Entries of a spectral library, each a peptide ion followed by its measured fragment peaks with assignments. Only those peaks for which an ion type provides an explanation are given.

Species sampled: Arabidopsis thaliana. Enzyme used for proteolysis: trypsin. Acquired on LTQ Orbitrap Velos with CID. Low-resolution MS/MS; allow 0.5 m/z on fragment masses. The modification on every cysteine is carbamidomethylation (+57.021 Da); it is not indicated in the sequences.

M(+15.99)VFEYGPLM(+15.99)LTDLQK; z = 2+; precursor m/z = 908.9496
394.2, 17 b3
604.4, 11 y5
647.8, 11 y11++
686.3, 12 b5
717.6, 12 y6
864.2, 76 y7
1074.5, 44 y9
1075.7, 25 y9 iso1
1131.7, 100 y10
1132.7, 41 y10 iso1
1294.8, 43 y11
1295.8, 20 y11 iso1
1423.8, 15 y12
1424.8, 14 y12 iso1
Confidence: very high